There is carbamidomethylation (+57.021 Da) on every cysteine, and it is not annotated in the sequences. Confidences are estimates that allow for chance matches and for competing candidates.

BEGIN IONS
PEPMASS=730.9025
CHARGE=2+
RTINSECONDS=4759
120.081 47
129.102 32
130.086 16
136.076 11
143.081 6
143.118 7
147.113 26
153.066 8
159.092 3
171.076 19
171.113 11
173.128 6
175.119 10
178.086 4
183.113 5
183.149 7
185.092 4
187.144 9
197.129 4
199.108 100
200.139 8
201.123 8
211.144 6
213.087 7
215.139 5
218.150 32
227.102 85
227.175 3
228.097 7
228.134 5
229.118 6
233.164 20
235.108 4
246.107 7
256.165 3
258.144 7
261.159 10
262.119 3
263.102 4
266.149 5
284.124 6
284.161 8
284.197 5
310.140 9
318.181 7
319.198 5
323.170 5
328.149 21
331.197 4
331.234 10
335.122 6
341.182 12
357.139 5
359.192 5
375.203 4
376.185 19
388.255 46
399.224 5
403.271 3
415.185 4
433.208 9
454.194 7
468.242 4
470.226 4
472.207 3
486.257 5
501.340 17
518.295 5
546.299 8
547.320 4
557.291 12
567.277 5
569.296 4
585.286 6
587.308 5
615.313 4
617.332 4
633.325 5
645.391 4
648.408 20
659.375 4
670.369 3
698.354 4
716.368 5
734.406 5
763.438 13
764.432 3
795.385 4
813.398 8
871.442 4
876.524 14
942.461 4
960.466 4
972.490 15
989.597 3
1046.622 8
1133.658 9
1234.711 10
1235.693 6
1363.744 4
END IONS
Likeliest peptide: PETSGLLDFIGLAK
Probability: 99%
Formula: C67H109N15O21
Calculated mass: 1459.7922 Da
Precursor error: -1.2 ppm
Share of listed intensity explained: 72%
Bonds covered: 13 of 13
Precursor neutral mass: 1459.790 Da
Cleavage: one end was not made by the enzyme
Peak labels: 199.108 a2 | 227.102 b2 | 120.081 immonium F | 388.255 y4 | 129.102 y1-H2O | 218.150 y2 | 147.113 y1 | 328.149 b3 | 648.408 y6 | 233.164 int FI-CO | 376.185 int LDF | 501.340 y5 | 130.086 y1-NH3 | 876.524 y8 | 763.438 y7 | 557.291 a6 | 171.113 int GL | 1234.711 y12 | 261.159 int FI | 331.234 y3 | 433.208 int DFIG | 1133.658 y11 | 310.140 b3-H2O | 1046.622 y10 | 200.139 y2-H2O | 201.123 y2-NH3 | 813.398 b8 | 258.144 int SGL | 143.118 int GL-CO | 228.097 int TSG-H2O | 318.181 int FIG | 454.194 b5-H2O | 246.107 int TSG | 585.286 b6 | 229.118 int LD | 399.224 int GLLD | 359.192 int TSGL | 284.197 int GLL | 567.277 b6-H2O | 1363.744 y13 | 960.466 b9 | 263.102 int DF | 235.108 int DF-CO | 415.185 b4 | 795.385 b8-H2O | 942.461 b9-H2O | 227.175 int LL | 989.597 y9 | 472.207 b5

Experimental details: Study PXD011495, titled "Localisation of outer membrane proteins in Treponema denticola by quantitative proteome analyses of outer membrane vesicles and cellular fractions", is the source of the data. The sample was taken from Treponema denticola ATCC 35405. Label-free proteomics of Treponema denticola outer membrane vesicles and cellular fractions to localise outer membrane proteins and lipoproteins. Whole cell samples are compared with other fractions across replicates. Recorded for this sample: strain: ATCC 35405. Proteolysis was carried out with trypsin. Spectra were acquired on Q Exactive.